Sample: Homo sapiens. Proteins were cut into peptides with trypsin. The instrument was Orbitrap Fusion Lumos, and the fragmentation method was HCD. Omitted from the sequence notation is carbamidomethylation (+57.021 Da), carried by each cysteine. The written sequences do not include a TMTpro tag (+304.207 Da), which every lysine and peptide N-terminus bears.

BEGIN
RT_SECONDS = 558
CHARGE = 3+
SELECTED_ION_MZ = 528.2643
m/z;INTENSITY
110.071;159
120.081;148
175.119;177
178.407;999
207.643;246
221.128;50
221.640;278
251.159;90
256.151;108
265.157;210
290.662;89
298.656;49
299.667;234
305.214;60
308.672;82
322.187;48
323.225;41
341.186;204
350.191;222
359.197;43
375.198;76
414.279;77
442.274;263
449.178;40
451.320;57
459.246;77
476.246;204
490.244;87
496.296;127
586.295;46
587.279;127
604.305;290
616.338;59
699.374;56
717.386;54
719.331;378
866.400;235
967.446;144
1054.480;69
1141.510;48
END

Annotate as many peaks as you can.
* 110.071 = imm H
* 120.081 = imm F
* 175.119 = y1
* 221.640 = b1(2+)
* 256.151 = b2-H2O(2+)
* 265.157 = b2(2+)
* 299.667 = b3-H2O(2+)
* 305.214 = tag ion
* 308.672 = b3(2+)
* 350.191 = b4-H2O(2+)
* 359.197 = b4(2+)
* 375.198 = y3
* 414.279 = a1
* 442.274 = b1
* 476.246 = y4
* 490.244 = b6(2+)
* 586.295 = y5-H2O
* 587.279 = y5-NH3
* 604.305 = y5
* 616.338 = b3
* 699.374 = b4-H2O
* 717.386 = b4
* 719.331 = y6
* 866.400 = y7
* 967.446 = y8
* 1054.480 = y9
* 1141.510 = y10

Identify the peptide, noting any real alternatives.
HSSTFDQTAER (confidence 99%)

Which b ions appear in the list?
b1, b2, b3, b4 and b6.

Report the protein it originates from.
TSC22 domain family protein 2 (TSC22D2, O75157), residues 204 to 214.

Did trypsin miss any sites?
None present.